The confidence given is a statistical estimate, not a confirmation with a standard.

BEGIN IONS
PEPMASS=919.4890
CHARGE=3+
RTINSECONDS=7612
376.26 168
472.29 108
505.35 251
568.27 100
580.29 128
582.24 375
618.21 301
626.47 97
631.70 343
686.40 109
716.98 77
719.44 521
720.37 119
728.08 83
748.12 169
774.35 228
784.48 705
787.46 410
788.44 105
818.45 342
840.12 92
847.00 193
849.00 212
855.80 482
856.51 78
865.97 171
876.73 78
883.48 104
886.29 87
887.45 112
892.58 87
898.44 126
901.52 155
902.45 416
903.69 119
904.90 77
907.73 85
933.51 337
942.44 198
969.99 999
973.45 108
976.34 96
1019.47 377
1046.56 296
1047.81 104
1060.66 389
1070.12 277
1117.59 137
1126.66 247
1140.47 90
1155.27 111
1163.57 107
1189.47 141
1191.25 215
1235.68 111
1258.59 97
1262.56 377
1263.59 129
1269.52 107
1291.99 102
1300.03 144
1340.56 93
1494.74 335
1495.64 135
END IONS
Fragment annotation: 376.26 [y1 +K[+229.1629]], 505.35 [y2 +E], 618.21 [y3 +L], 719.44 [y4 +T], 818.45 [y5 +V], 933.51 [y6 +D], 1046.56 [y7 +I], 1494.74 [y11], 748.12 [y11++], 907.73 [y14++ +GYV], 472.29 [b6++], 1163.57 [b8 +GY], 582.24 [b8++], 1262.56 [b9 +V], 631.70 [b9++], 774.35 [b12++ +PTS], 855.80 [b13++ +Y], 969.99 [b15++ +ID], 1019.47 [b16++ +V], 1070.12 [b17++ +T], 1126.66 [b18++ +L], 1191.25 [b19++ +E], 898.44 [y14-H2O++], 847.00 [b13-H2O++], 1117.59 [b18-H2O++], 720.37 [y4 iso1], 1263.59 [b9 iso1], 1495.64 [y11 iso1]
What it could be:
  [+229.1629]-RQNGEEGYVPTSYIDVTLEK[+229.1629] (99%)
Modifications: a TMT 6/10/11-plex tag on the N-terminus and a TMT 6/10/11-plex tag on K20 | Calculated monoisotopic mass: 2755.4434 Da | Share of listed intensity explained: 59% | Taxon: Homo sapiens | Neutral mass: 2755.445 Da

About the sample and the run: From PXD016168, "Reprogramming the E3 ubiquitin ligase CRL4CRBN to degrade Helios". In terms of species, the sample is from Homo sapiens. Sample details: run type: fraction series; strain: Jurkat; material: cells; health: T-cell acute lymphoblastic leukemia cell line; time: 4 hours; tmt channels: vehicle (DMSO) x3, ALV1 1 µM, ALV2 1 µM; fraction: 4. Protease for the digest: trypsin. Instrument: Orbitrap Fusion Lumos, CID. Fragments were measured at unit resolution, so match them within 0.5 m/z.